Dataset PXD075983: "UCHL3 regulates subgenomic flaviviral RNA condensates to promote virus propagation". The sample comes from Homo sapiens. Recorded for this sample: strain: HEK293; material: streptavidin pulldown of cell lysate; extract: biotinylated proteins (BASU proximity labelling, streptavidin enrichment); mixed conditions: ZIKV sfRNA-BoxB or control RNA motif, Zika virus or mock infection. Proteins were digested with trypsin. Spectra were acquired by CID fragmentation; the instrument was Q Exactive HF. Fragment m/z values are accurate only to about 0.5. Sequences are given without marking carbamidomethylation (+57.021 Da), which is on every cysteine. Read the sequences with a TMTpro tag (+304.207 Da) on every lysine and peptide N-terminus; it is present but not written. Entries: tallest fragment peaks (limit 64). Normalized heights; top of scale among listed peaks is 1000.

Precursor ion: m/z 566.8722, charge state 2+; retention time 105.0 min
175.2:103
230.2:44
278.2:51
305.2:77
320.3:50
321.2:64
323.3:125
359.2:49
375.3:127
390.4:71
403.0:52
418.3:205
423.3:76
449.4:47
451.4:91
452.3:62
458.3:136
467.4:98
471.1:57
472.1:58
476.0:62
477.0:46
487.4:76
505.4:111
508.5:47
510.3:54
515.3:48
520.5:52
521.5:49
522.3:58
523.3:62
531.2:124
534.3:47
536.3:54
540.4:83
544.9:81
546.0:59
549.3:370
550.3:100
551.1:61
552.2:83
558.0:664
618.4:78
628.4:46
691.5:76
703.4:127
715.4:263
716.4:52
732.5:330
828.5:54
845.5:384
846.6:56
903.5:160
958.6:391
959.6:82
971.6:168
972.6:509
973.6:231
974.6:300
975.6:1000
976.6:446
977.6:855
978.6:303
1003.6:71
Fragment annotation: {"558.0": "precursor-18^2", "958.6": "b6", "845.5": "b5", "732.5": "b4", "715.4": "y6", "418.3": "b1", "505.4": "b2", "175.2": "y1", "959.6": "b6 13C", "618.4": "b3", "487.4": "b2-18", "390.4": "a1", "846.6": "b5 13C", "828.5": "b5-17", "716.4": "y6 13C", "515.3": "y4", "628.4": "y5"}
Peptide: LSINLLR
P(correct): 90%
Lower-ranked matches: LSLNILR (5%)
PTMs: only the fixed ones; Molecular formula: C45[13C]7H94N12[15N]2O13; Precursor mass error: -0.2 ppm; Intensity explained: 30%; Measured neutral mass: 1131.730 Da